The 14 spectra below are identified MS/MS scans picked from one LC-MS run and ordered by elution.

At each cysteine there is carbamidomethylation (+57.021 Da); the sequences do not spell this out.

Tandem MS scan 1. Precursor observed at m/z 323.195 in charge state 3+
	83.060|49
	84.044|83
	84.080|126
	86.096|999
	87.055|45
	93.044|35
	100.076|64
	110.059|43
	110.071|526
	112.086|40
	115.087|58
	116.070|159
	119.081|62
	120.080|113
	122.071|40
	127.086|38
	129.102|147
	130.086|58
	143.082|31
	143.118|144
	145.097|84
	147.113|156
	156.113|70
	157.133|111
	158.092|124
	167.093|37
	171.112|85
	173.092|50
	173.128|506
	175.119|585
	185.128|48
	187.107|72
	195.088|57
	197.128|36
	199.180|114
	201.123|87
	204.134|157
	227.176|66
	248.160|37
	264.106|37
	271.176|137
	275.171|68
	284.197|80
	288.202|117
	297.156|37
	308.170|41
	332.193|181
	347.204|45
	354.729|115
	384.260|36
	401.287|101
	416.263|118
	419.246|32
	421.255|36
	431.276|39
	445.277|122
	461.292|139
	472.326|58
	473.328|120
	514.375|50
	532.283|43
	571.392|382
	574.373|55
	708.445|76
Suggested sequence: ASTHGIIIR (99%)
Identified fragments: 86.096 is imm L/I, 175.119 is y1, 110.071 is imm H, 571.392 is y5, 143.118 is internal GI-CO, 271.176 is y2-NH3, 158.092 is y1-NH3, 288.202 is y2, 354.729 is y6 2+, 199.180 is internal II-CO, 401.287 is y3, 171.112 is internal GI, 284.197 is internal GII, 708.445 is y6, 227.176 is internal II, 195.088 is internal HG, 514.375 is y4, 308.170 is internal HGI, 112.086 is imm R-NH3, 167.093 is internal HG-CO, 421.255 is internal HGII, 384.260 is y3-NH3

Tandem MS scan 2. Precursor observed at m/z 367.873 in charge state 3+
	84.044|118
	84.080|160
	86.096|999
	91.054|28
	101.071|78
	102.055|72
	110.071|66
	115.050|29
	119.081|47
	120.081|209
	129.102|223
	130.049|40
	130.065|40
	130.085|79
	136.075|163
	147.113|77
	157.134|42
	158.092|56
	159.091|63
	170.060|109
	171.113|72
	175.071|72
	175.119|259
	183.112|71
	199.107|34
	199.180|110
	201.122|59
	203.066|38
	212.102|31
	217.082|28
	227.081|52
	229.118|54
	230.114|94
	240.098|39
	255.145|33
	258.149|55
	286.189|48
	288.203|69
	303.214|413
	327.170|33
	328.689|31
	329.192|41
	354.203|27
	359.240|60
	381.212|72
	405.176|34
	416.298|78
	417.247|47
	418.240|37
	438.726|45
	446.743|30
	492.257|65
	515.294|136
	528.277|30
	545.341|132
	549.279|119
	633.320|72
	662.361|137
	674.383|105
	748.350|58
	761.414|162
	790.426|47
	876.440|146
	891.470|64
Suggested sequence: LPTQFPDKR (99%)
Identified fragments: 86.096 is imm L/I, 303.214 is y2, 175.119 is y1, 120.081 is imm F, 84.080 is imm K-NH3, 662.361 is y5, 515.294 is y4, 84.044 is imm Q-NH3, 230.114 is internal TQ, 101.071 is imm Q, 171.113 is internal PT-CO, 891.470 is y7, 158.092 is y1-NH3, 258.149 is y4 2+, 286.189 is y2-NH3, 790.426 is y6, 418.240 is y3, 199.107 is internal PT, 212.102 is internal TQ-H2O

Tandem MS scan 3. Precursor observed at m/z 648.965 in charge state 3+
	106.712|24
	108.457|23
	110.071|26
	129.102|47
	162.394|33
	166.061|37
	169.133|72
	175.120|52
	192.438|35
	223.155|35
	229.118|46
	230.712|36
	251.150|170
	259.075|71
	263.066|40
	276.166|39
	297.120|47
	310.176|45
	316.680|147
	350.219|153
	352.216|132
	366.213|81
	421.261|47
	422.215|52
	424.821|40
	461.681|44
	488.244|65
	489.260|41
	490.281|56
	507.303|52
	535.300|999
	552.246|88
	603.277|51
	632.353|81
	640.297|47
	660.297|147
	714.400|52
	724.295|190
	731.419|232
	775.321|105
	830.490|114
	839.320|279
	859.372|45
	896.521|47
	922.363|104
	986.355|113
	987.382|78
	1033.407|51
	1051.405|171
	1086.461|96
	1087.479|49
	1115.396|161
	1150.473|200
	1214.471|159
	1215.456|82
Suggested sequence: IHVANPVVEM[Oxidation]DGDEM[Oxidation]TR (99%)
Identified fragments: 535.300 is b5, 839.320 is y7, 731.419 is b7, 1150.473 is y10-CH4SO, 724.295 is y6, 1051.405 is y9-CH4SO, 251.150 is b2, 1115.396 is y9, 1214.471 is y10, 350.219 is b3, 660.297 is y6-CH4SO, 316.680 is b6 2+, 830.490 is b8, 986.355 is y8, 775.321 is y7-CH4SO, 922.363 is y8-CH4SO, 552.246 is y4, 366.213 is b7 2+, 632.353 is b6, 488.244 is y4-CH4SO, 175.120 is y1, 714.400 is b7-NH3, 507.303 is a5, 422.215 is internal HVAN, 603.277 is y5-CH4SO, 421.261 is b4, 229.118 is internal VE, 276.166 is y2, 223.155 is a2, 110.071 is imm H

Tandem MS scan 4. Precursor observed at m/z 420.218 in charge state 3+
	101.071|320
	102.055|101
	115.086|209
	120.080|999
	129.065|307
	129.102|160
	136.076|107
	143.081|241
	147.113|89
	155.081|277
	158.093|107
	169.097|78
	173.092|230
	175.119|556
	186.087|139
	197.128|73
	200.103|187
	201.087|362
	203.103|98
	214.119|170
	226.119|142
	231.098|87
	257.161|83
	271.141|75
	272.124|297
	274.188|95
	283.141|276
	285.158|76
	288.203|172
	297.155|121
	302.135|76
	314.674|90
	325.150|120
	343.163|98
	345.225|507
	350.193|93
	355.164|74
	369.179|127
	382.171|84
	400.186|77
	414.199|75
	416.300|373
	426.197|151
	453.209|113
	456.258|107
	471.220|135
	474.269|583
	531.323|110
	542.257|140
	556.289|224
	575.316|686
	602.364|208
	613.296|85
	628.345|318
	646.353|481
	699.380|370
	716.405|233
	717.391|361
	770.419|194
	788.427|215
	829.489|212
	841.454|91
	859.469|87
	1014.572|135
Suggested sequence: GAAEAAAAATEAVR (99%)
Identified fragments: 575.316 is y5, 474.269 is y4, 175.119 is y1, 345.225 is y3, 646.353 is y6, 699.380 is y7-H2O, 201.087 is internal AE, 717.391 is y7, 101.071 is a2, 628.345 is y6-H2O, 129.065 is b2, 272.124 is internal AAE, 155.081 is internal AT-H2O, 143.081 is internal AA, 173.092 is internal AT, 788.427 is y8, 115.086 is internal AA-CO, 770.419 is y8-H2O, 200.103 is b3, 214.119 is internal AAA, 542.257 is b7, 471.220 is b6, 453.209 is b6-H2O, 158.093 is y1-NH3, 456.258 is y4-H2O, 102.055 is imm E, 203.103 is internal TE-CO, 343.163 is internal AAEA, 274.188 is y2, 350.193 is y7-H2O 2+, 841.454 is y9-H2O, 314.674 is y6-H2O 2+, 231.098 is internal TE, 859.469 is y9, 613.296 is b8, 382.171 is b5-H2O, 257.161 is y2-NH3, 400.186 is b5, 302.135 is internal ATE, 285.158 is internal AAAA

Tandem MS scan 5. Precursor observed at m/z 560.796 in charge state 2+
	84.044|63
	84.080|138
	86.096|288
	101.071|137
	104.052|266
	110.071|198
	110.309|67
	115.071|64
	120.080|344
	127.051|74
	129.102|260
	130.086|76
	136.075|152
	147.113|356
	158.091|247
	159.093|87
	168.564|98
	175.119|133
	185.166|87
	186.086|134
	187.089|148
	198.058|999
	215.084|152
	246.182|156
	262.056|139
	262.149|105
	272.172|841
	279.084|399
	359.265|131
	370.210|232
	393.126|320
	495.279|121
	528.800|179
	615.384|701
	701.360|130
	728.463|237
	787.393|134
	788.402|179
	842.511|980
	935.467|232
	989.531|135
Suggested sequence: MM[Oxidation]NLGAQLVK (95%)
Identified fragments: 842.511 is y8, 615.384 is y6, 279.084 is b2, 147.113 is y1, 393.126 is b3, 86.096 is imm L/I, 104.052 is imm M, 129.102 is y1-H2O, 728.463 is y7, 370.210 is internal LGAQ, 528.800 is prec-CH4SO 2+, 246.182 is y2, 215.084 is b2-CH4SO, 84.080 is imm K-NH3, 101.071 is imm Q, 989.531 is y9, 359.265 is y3, 495.279 is y9 2+, 130.086 is y1-NH3, 84.044 is imm Q-NH3

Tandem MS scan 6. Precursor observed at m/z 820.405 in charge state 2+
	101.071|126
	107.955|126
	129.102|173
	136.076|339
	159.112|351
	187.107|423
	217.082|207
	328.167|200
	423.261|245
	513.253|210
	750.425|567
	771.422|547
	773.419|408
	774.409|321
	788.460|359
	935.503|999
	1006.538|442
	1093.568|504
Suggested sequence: SVSEGSSAGGAPMVLYK (90%)
Identified fragments: 935.503 is y9, 750.425 is y6, 1093.568 is y11, 1006.538 is y10, 187.107 is b2, 159.112 is a2, 136.076 is imm Y, 423.261 is y3, 217.082 is internal SE, 328.167 is internal PMV, 129.102 is y1-H2O

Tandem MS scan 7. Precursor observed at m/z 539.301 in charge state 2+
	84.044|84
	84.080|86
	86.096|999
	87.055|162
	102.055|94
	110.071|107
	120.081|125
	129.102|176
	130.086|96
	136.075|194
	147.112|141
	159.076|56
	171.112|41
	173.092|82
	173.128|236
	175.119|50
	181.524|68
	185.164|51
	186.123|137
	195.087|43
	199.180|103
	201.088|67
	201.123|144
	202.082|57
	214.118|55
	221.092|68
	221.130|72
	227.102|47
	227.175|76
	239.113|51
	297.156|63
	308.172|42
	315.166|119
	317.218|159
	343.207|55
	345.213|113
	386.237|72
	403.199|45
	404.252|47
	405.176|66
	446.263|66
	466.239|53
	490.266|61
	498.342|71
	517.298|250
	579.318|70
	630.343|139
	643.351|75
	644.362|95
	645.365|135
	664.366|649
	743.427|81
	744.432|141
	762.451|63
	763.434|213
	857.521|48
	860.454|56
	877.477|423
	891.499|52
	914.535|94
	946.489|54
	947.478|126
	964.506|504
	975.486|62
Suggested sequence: LSNVFAEGIK (99%)
Identified fragments: 86.096 is imm L/I, 664.366 is y6, 964.506 is y9, 877.477 is y8, 517.298 is y5, 173.128 is a2, 763.434 is y7, 129.102 is y1-H2O, 87.055 is imm N, 317.218 is y3, 201.123 is b2, 147.112 is y1, 186.123 is internal NV-CO, 947.478 is y9-NH3, 120.081 is imm F, 315.166 is b3, 130.086 is y1-NH3, 102.055 is imm E, 84.080 is imm K-NH3, 84.044 is imm E-H2O, 173.092 is internal AE-CO, 201.088 is internal AE, 405.176 is internal FAEG, 446.263 is y4, 297.156 is b3-H2O, 202.082 is internal SN, 860.454 is y8-NH3, 214.118 is internal NV, 171.112 is internal GI

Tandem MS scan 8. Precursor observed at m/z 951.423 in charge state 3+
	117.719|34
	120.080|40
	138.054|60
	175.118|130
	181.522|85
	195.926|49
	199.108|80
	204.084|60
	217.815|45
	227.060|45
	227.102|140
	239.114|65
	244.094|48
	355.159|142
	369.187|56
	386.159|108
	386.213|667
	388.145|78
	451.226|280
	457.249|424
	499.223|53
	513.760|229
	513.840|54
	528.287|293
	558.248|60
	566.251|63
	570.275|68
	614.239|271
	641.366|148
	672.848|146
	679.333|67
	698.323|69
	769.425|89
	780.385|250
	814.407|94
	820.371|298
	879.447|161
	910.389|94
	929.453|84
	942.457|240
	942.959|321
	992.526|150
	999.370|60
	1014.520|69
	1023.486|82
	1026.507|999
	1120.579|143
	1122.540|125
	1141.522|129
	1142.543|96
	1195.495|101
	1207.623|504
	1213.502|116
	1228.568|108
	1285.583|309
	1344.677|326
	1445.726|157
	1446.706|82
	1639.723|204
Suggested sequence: AM[Oxidation]SGQSSSFSGGLPEQGSDPCQLAAPNR (90%)
Identified fragments: 1026.507 is y9, 386.213 is y3, 457.249 is y4, 1285.583 is y12, 820.371 is y15 2+, 528.287 is y5, 614.239 is internal PEQGSD, 513.760 is y9 2+, 1639.723 is y15, 641.366 is y6, 355.159 is internal PEQ, 227.102 is internal PE, 175.118 is y1, 1141.522 is y10, 1213.502 is b13, 1228.568 is y11, 1195.495 is b13-H2O, 769.425 is y7, 929.453 is y8, 199.108 is internal PE-CO, 388.145 is internal QGSD, 698.323 is y13-H2O 2+, 369.187 is y3-NH3, 120.080 is imm F
Likely co-fragmented peptide: AADQATHSQLVTLDFER (2+), giving 451.226 is y3, 558.248 is b6, 566.251 is y4, 679.333 is y5, 780.385 is y6, 879.447 is y7, 910.389 is b9, 1122.540 is b11, 1207.623 is y10, 1344.677 is y11, 1445.726 is y12

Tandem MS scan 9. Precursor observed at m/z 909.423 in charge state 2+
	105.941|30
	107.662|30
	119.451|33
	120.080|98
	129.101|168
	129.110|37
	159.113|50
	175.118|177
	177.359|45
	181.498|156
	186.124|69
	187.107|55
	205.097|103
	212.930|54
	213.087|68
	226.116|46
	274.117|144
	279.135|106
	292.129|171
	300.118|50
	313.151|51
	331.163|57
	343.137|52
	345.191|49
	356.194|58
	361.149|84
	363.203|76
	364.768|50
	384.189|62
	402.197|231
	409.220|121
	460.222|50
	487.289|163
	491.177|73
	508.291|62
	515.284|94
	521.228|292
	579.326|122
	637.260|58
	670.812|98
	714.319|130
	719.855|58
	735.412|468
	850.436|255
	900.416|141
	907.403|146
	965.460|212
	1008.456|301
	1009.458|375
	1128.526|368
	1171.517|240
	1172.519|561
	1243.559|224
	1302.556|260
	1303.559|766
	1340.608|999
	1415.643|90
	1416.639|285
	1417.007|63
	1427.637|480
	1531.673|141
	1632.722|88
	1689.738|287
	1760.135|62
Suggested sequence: FGSVSPDYDDGVAVYAR (99%)
Identified fragments: 1340.608 is y12, 1427.637 is y13, 735.412 is y7, 1128.526 is y10, 850.436 is y8, 1243.559 is y11, 965.460 is y9, 175.118 is y1, 292.129 is b3, 274.117 is b3-H2O, 900.416 is prec-H2O 2+, 714.319 is y13 2+, 579.326 is y5, 409.220 is y3, 205.097 is b2, 120.080 is imm F, 670.812 is y12 2+, 491.177 is internal PDYD, 213.087 is internal PD, 508.291 is y4, 331.163 is internal GSVS, 187.107 is internal SV, 460.222 is b5-H2O, 159.113 is internal SV-CO, 300.118 is internal SPD

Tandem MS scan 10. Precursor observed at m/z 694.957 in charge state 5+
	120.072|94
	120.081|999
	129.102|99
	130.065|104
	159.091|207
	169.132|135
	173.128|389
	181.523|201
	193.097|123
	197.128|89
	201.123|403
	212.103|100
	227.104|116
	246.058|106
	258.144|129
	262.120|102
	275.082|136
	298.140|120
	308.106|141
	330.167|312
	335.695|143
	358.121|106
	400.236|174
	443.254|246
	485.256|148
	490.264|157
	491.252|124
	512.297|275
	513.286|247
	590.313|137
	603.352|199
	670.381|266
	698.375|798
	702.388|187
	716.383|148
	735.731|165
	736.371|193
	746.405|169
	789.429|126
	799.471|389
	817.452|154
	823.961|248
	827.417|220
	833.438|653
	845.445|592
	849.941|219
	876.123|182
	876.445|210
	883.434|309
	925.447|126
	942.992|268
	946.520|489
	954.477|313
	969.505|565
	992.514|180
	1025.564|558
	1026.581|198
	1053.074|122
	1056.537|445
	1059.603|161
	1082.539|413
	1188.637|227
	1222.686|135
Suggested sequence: RQLGGWFFNCTAEEKPAEKPVPEPVISQQK (90%)
Identified fragments: 120.081 is imm F, 698.375 is b6, 845.445 is b7, 1025.564 is y9, 799.471 is y7, 512.297 is b5, 670.381 is a6, 823.961 is y15 2+, 513.286 is y9 2+, 159.091 is imm W, 603.352 is y5, 876.123 is y23 3+, 992.514 is b8, 400.236 is y7 2+, 735.731 is y20 3+, 490.264 is y4, 817.452 is a7, 258.144 is y2-NH3, 298.140 is internal PAE, 129.102 is y1-H2O
Likely co-fragmented peptide: FCQAFMTELSR (2+), giving 308.106 is b2, 736.371 is y6, 883.434 is y7, 954.477 is y8, 1082.539 is y9

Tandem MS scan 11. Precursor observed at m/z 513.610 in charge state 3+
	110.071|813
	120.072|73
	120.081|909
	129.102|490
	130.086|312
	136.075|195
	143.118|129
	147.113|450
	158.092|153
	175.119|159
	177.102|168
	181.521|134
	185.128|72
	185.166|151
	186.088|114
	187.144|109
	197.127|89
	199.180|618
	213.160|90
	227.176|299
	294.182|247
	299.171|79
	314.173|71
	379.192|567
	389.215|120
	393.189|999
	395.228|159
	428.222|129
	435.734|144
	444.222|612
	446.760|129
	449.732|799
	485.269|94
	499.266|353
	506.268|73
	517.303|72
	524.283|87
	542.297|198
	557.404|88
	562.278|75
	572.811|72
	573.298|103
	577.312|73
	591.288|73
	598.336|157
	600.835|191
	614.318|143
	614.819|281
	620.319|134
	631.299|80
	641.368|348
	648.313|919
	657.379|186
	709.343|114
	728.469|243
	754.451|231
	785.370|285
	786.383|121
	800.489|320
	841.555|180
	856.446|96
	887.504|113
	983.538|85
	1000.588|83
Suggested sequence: RTADFGHLVFTFK (99%)
Identified fragments: 393.189 is b7 2+, 648.313 is b6, 120.081 is imm F, 110.071 is imm H, 449.732 is b8 2+, 444.222 is b4, 129.102 is y1-H2O, 147.113 is y1, 499.266 is b9 2+, 641.368 is y5, 130.086 is y1-NH3, 785.370 is b7, 614.819 is b11-NH3 2+, 294.182 is y2, 754.451 is y6, 542.297 is y4, 395.228 is y3, 185.166 is internal LV-CO, 614.318 is b11-H2O 2+, 620.319 is a6, 213.160 is internal LV, 524.283 is y4-H2O, 591.288 is b5

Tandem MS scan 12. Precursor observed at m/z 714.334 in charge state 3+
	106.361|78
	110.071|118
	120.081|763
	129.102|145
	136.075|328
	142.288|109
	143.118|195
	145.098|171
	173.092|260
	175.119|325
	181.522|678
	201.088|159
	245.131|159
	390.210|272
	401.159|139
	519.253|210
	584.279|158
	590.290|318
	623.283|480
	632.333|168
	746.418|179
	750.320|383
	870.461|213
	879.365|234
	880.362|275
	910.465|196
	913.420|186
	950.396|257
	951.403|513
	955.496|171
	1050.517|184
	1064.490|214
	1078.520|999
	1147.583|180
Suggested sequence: TAAETGADLTFLAECAESQR (90%)
Identified fragments: 120.081 is imm F, 750.320 is y6, 175.119 is y1, 590.290 is y5, 390.210 is y3, 173.092 is b2, 950.396 is y8, 879.365 is y7, 519.253 is y4, 913.420 is b10-H2O, 145.098 is a2, 201.088 is internal AE

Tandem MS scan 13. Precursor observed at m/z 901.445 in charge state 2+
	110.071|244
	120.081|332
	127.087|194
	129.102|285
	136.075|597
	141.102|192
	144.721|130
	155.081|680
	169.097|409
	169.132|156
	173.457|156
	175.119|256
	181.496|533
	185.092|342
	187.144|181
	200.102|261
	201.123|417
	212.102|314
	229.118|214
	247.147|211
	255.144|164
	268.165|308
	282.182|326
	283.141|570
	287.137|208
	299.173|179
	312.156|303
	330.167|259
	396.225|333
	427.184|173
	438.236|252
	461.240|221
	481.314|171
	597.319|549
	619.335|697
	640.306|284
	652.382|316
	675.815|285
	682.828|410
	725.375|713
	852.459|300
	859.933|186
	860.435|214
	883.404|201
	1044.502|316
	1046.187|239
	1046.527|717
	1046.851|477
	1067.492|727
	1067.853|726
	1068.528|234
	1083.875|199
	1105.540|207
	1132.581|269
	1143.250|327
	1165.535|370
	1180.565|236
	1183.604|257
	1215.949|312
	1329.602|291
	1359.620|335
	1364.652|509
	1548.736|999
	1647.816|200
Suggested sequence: GPVPSPSLFCYPPPMR (90%)
Identified fragments: 1548.736 is y13, 1067.492 is y8, 155.081 is b2, 136.075 is imm Y, 597.319 is y5, 1364.652 is y11, 682.828 is y11 2+, 120.081 is imm F, 175.119 is y1, 438.236 is b5, 1180.565 is y9, 1647.816 is y14, 127.087 is a2

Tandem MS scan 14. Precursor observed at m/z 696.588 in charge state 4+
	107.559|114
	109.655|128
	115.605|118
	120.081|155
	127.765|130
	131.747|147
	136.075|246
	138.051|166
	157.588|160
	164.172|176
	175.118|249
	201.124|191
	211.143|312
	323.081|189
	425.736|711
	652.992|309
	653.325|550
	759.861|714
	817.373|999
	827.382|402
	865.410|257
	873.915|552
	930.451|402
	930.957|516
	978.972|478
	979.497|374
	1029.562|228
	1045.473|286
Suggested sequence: EPSEIDGVPLIDGFFDSDHRGPVER (90%)
Identified fragments: 817.373 is y14 2+, 759.861 is y13 2+, 425.736 is y7 2+, 873.915 is y15 2+, 653.325 is y17 3+ 13C, 930.957 is y16 2+ 13C, 978.972 is y17 2+, 827.382 is b8, 930.451 is y16 2+, 211.143 is internal PL, 652.992 is y17 3+, 865.410 is y15-NH3 2+, 175.118 is y1, 120.081 is imm F

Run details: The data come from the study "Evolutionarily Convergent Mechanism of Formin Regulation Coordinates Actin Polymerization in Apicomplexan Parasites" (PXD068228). The sample was prepared from Toxoplasma gondii ME49. Recorded for this sample: strain: ME49; extract: in-gel tryptic digest. The proteins were cleaved with trypsin. Mass spectrometer: Orbitrap Eclipse.